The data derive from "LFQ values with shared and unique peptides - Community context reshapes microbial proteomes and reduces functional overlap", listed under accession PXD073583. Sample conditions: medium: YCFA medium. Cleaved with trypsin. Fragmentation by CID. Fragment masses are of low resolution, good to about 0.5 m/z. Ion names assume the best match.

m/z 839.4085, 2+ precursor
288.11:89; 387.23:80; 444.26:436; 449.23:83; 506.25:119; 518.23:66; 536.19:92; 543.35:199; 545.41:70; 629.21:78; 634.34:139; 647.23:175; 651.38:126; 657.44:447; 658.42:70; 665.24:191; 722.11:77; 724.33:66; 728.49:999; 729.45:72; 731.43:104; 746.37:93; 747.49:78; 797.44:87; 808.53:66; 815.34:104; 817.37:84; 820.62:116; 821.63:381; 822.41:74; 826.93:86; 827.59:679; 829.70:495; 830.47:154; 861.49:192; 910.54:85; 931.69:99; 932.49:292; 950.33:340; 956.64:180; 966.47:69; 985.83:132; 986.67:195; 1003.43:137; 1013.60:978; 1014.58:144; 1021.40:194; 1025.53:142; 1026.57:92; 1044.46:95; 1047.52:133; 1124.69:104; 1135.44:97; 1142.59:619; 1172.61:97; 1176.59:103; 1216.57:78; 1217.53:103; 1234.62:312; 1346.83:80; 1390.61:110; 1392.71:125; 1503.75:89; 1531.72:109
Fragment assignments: 288.11 (y2), 387.23 (y3), 444.26 (y4), 518.23 (b5-H2O), 536.19 (b5), 543.35 (y5), 647.23 (b6-H2O), 657.44 (y6), 658.42 (y6+i), 665.24 (b6), 728.49 (y7), 729.45 (y7+i), 731.43 (y14^2), 827.59 (y8), 950.33 (b9), 956.64 (y9), 1003.43 (b10-H2O), 1013.60 (y10), 1014.58 (y10+i), 1021.40 (b10), 1124.69 (y11-H2O), 1135.44 (b11), 1142.59 (y11), 1216.57 (b12-H2O), 1217.53 (b12-NH3), 1234.62 (b12), 1346.83 (y13), 1390.61 (b14), 1503.75 (b15)
Top hit: TDDGFEGEVANVGVLR - 0.99
PTMs: none
Calculated monoisotopic mass: 1676.8006 Da
Bond coverage: 13 of 15
From protein: Cell fate regulator YaaT, PSP1 superfamily (Controls sporulation, competence, biofilm development) (SAMN02745229_02939, A0A1M6AE41)
Organism: Butyrivibrio fibrisolvens